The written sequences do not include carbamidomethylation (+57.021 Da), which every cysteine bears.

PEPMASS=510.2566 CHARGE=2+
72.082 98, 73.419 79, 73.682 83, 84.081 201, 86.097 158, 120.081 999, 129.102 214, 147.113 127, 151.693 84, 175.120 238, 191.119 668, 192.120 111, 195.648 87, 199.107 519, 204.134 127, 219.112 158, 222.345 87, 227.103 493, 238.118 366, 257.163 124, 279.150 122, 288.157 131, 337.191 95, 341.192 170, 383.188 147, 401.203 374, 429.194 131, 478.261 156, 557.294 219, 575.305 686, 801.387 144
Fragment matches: 147.113: y1 +K | 341.192: y3 +GH | 478.261: y4 +H | 575.305: y5 +P | 288.157: y5++ | 801.387: y7 +PE | 401.203: y7++ | 219.112: b2 +FA | 129.102: y1-H2O | 191.119: a2 | 199.107: internal PE-CO | 227.103: internal PE | 84.081: K-NH3 immonium | 120.081: F immonium
Putative IDs:
  FAPEPHGHK [99%]
Formula: C47H66N14O12
Calculated mass: 1018.4985 Da
Bond coverage: 5 of 8
Source protein: Peptide chain release factor 3 (prfC, Q04M39)
Taxon: Streptococcus pneumoniae
Order not fixed by the main ion series: F1-A2, P3-E4, G7-H8

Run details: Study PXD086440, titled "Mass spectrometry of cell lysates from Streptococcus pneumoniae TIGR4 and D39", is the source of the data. The study covers Streptococcus pneumoniae TIGR4 and Streptococcus pneumoniae D39. Recorded for this sample: strain: D39; genotype: wild type; material: cell lysate; extract: size-exclusion fractions 4-5, >10 kDa, SDS-PAGE band. Enzymatic digestion was performed using trypsin. Recorded on Q Exactive HF.